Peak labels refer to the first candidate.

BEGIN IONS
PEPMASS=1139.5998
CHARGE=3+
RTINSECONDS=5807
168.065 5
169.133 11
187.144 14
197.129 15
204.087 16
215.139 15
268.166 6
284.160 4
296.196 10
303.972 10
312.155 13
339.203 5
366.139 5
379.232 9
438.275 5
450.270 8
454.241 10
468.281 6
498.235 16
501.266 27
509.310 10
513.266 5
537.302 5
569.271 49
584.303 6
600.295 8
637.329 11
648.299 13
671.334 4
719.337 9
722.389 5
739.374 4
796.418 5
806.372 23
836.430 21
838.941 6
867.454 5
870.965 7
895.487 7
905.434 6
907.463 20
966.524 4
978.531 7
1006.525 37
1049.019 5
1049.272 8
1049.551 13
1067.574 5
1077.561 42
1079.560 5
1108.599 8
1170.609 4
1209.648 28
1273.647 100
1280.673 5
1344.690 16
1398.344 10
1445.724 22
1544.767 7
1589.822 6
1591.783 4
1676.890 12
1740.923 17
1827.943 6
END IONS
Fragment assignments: 501.266: y(4), 648.299: y(5) +M(+15.99), 719.337: y(6) +A, 806.372: y(7) +S, 905.434: y(8) +V, 1273.647: y(12), 637.329: y(12)^2, 1344.690: y(13) +A, 1445.724: y(14) +T, 1740.923: y(17) +PVV, 870.965: y(17)^2, 1827.943: y(18) +S, 1170.609: y(23)^2, 312.155: b(3) +DPV, 498.235: b(4) +W, 569.271: b(5) +A, 836.430: b(8) +PAV, 907.463: b(9) +A, 1006.525: b(10) +V, 1077.561: b(11) +A, 1589.822: b(16), 1676.890: b(17) +S, 584.303: y(5)-CH4SO, 1209.648: y(12)-CH4SO, 284.160: a(3), 169.133: internal PV-CO, 197.129: internal PV, 268.166: internal PAV, 296.196: internal PVV, 339.203: internal APAV, 454.241: internal PVWA, 468.281: internal PVVTA, 509.310: internal PAVAVA, 513.266: internal PTSVQ, 600.295: internal PTSVQS
What it could be:
#1 DPVWAPAVAVAPTSVQSPVVTAPVATVSAM(+15.99)PQEK 0.99
Mods: oxidation on M30; Theoretical neutral mass: 3415.7697 Da; Matched intensity: 74%; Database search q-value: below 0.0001; Source protein: Ribosome binding protein 1 (RRBP1, F1MDC1); Organism: Bos taurus; Order taken from the database: D1-V3, P6-V8, P12-Q16, P18-V20, P23-T26, P31-K34

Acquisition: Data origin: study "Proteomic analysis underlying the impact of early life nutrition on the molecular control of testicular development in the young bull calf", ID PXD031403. The material is from Bos taurus. Conditions of this sample: material: testes parenchyma. Cleavage enzyme: trypsin. The mass spectrometer used was Q Exactive, with HCD as the fragmentation method.